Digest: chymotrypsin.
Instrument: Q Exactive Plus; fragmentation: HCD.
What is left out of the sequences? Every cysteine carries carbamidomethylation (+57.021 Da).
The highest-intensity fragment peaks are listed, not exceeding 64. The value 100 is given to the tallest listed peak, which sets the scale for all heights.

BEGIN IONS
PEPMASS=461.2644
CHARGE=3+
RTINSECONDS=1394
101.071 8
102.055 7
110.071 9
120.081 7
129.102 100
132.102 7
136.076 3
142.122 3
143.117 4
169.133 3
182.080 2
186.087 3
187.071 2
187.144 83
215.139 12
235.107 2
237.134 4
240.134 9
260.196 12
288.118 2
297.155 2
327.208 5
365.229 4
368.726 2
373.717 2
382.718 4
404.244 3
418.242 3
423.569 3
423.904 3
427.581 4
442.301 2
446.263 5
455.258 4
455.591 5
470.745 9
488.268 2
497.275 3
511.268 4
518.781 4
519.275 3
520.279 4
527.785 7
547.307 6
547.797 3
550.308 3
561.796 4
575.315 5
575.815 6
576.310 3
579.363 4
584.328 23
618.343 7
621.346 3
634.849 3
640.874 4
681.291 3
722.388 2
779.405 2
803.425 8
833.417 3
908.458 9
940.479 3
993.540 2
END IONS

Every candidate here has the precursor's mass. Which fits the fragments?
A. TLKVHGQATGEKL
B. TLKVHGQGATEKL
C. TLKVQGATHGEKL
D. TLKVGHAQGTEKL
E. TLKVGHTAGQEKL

Answer: A, TLKVHGQATGEKL. b and y ions matched in the spectrum: 19 for A, 16 for B, 13 for C, 14 for D and 12 for E.

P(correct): 99%
Fragment matches: 101.07: imm Q, 102.06: imm E, 110.07: imm H, 132.10: y1, 186.09: internal GQ, 187.07: internal GE, 187.14: a2, 215.14: b2, 237.13: internal VH, 260.20: y2, 288.12: internal TGE, 365.23: internal KVH, 373.72: b7-H2O^2, 382.72: b7^2, 418.24: b8^2, 427.58: y12^3, 442.30: b4, 446.26: y4, 455.26: parent-H2O^3, 455.59: parent-NH3^3, 470.75: y9^2, 488.27: b10-H2O^2, 497.28: b10^2, 511.27: y10-H2O^2, 520.28: y10^2, 547.31: y5, 561.80: b11^2, 575.32: y11-H2O^2, 575.82: y11-NH3^2, 579.36: b5, 584.33: y11^2, 618.34: y6, 640.87: y12^2, 803.43: y8, 940.48: y9, 993.54: b10